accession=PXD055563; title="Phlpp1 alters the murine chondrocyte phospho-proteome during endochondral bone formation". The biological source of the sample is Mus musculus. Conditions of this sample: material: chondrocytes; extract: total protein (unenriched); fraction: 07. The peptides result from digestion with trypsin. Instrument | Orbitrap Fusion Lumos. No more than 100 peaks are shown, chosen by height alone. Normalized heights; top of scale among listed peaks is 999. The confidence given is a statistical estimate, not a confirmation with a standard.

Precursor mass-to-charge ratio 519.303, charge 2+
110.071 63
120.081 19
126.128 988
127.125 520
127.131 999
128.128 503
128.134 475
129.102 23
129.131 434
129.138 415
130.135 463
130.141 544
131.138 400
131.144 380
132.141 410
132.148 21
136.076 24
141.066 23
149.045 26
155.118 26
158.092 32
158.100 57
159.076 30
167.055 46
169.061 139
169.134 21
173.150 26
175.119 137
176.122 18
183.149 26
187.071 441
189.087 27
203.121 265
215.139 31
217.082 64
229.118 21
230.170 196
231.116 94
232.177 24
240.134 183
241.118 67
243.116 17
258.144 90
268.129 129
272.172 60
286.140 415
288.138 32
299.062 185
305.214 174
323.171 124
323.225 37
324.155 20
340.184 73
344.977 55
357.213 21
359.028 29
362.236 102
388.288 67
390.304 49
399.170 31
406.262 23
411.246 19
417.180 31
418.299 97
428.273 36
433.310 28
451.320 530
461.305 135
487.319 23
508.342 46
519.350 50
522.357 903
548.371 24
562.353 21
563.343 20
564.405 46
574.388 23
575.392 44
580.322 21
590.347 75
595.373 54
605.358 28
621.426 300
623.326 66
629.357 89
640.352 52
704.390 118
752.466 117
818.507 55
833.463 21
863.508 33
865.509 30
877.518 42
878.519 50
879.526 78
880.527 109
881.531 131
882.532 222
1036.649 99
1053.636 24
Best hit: EGVMVAK(tmtpro) (95%)
Modified residues: a TMTpro tag on K7; Formula: C39[13C]7H81N9[15N]2O13S; Calculated monoisotopic mass: 1036.5912 Da; Bond coverage: 5 of 6; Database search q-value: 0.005; Measured neutral mass: 1036.591 Da
Labelled peaks: {"451.320": "y1", "522.357": "y2", "621.426": "y3", "752.466": "y4", "187.071": "b2", "286.140": "b3", "417.180": "b4", "433.310": "y1-H2O", "169.061": "b2-H2O", "268.129": "b3-H2O", "399.170": "b4-H2O", "159.076": "a2", "258.144": "a3", "288.138": "int(GVM)", "305.214": "whole tag", "126.128": "tag reporter", "127.125": "tag reporter", "127.131": "tag reporter", "128.128": "tag reporter", "128.134": "tag reporter", "129.131": "tag reporter", "129.138": "tag reporter", "130.135": "tag reporter", "130.141": "tag reporter", "131.138": "tag reporter", "131.144": "tag reporter", "132.141": "tag reporter", "132.148": "tag reporter"}